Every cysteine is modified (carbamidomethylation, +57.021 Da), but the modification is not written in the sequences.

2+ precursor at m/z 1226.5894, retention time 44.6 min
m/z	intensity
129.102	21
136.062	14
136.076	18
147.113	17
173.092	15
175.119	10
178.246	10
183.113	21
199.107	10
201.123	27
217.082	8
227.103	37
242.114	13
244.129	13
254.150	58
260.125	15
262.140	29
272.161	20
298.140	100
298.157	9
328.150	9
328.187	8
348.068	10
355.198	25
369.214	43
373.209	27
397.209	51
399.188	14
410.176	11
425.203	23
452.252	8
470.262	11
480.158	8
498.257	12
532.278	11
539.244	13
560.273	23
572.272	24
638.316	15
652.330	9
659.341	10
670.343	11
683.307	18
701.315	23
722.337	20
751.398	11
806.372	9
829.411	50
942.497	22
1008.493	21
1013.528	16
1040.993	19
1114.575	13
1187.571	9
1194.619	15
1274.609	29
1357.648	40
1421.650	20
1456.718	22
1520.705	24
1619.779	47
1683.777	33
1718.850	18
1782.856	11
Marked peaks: 147.11 [y1 +K] | 262.14 [y2 +D] | 425.20 [y3 +Y] | 572.27 [y4 +F] | 701.32 [y5 +E] | 829.41 [y6 +K] | 942.50 [y7 +I] | 1013.53 [y8 +A] | 1114.58 [y9 +T] | 1274.61 [y10 +C] | 1421.65 [y11 +M[Oxidation]] | 1520.71 [y12 +V] | 1683.78 [y13 +Y] | 1782.86 [y14 +V] | 201.12 [b2 +IS] | 272.16 [b3 +A] | 373.21 [b4 +T] | 470.26 [b5 +P] | 670.34 [b7 +EA] | 129.10 [y1-H2O] | 244.13 [y2-H2O] | 683.31 [y5-H2O] | 1357.65 [y11-CH4SO] | 1456.72 [y12-CH4SO] | 1619.78 [y13-CH4SO] | 1718.85 [y14-CH4SO] | 183.11 [b2-H2O] | 254.15 [b3-H2O] | 355.20 [b4-H2O] | 452.25 [b5-H2O] | 652.33 [b7-H2O] | 751.40 [b8-H2O] | 173.09 [int(AT)] | 199.11 [int(TP)] | 227.10 [int(PE)] | 242.11 [int(SAT-H2O)] | 260.13 [int(SAT)] | 298.14 [int(PEA)] | 328.15 [int(TPE)] | 397.21 [int(PEAV)] | 399.19 [int(ATPE)] | 410.18 [int(YVM[Oxidation])] | 480.16 [int(M[Oxidation]CTA)] | 560.27 [int(PEAVY)] | 659.34 [int(PEAVYV)] | 136.08 [immonium Y]
Match: ISATPEAVYVM[Oxidation]CTAIKEFYDK [99%]
PTMs: oxidation on M11
Precursor mass error: -2.4 ppm
Residues whose order the peaks leave open: I1-S2, E6-A7

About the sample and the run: The origin of the sample is Prevotella intermedia ATCC 25611 = DSM 20706. Sample conditions: strain: ATCC 25611; medium: brain-heart infusion and tryptic soy broth with hemin, vitamin K and cysteine; time: 24 h growth. The digest was prepared with trypsin. Mass spectrometer used: Orbitrap Fusion Lumos.